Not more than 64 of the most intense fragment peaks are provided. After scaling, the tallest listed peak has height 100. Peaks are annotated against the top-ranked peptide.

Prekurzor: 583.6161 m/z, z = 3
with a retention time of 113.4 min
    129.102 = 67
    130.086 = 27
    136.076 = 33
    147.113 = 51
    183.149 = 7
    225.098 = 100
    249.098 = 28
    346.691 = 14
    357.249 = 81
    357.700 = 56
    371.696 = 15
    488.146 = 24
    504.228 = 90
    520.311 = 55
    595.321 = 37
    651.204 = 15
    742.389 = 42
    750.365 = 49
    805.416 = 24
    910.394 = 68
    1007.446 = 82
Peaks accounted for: [(147.113, "y1 +K"), (357.249, "y3 +PI"), (520.311, "y4 +Y"), (750.365, "y6 +DD"), (910.394, "y7 +C[Carbamidomethyl]"), (1007.446, "y8 +P"), (504.228, "y8++"), (225.098, "b2 +SH"), (595.321, "b5 +KIE"), (742.389, "b6 +F"), (371.696, "b6++"), (129.102, "y1-H2O"), (130.086, "y1-NH3"), (488.146, "internal PC[Carbamidomethyl]DD"), (651.204, "internal PC[Carbamidomethyl]DDY"), (136.076, "imm Y")]
Call: SHKIEFPC[Carbamidomethyl]DDYPIK (99%)
PTMs: carbamidomethylation on C8; Chemical formula: C79H117N19O24S; Monoisotopic mass: 1747.8240 Da; Error: +1.4 ppm; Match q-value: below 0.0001; From protein: UPF0250 protein PP_4802 (PP_4802, Q88DM3)

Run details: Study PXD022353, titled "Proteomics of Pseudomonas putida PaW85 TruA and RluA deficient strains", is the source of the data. Origin (species): Pseudomonas putida KT2440. The peptides result from digestion with trypsin. Tandem mass spectra were obtained on LTQ Orbitrap XL.